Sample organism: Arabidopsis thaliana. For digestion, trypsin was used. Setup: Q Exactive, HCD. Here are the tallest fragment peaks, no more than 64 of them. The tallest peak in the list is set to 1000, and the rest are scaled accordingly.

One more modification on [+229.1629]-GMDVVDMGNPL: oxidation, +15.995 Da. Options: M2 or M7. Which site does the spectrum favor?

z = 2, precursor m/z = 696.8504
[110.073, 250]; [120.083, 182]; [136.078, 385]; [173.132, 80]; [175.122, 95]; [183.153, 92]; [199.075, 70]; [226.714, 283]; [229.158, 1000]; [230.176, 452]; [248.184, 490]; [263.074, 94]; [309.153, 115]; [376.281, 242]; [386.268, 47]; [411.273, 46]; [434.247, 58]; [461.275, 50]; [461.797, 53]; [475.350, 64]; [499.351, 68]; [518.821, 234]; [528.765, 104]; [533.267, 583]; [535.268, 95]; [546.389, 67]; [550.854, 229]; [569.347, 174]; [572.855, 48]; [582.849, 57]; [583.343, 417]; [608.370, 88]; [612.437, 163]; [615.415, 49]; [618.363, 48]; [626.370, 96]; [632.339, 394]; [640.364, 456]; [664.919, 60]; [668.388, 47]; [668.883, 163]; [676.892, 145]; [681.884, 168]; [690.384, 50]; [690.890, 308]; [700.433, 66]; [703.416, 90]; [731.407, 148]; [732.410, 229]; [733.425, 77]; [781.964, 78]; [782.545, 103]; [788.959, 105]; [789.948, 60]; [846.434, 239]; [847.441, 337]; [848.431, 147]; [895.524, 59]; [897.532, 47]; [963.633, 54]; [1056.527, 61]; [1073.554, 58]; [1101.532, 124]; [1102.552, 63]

The modification is placed on M7, which gives [+229.1629]-GMDVVDM[+15.9949]GNPL. There is a fit between b3 at 533.267, b4 at 632.339 and b6 at 846.434 and M7, and none between b3 at 533.267, b4 at 632.339 and b6 at 846.434 and M2.

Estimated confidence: almost certain
Fragment annotation: 229.158 (y2) | 533.267 (b3) | 230.176 (tag ion) | 632.339 (b4) | 846.434 (b6) | 731.407 (b5) | 703.416 (a5)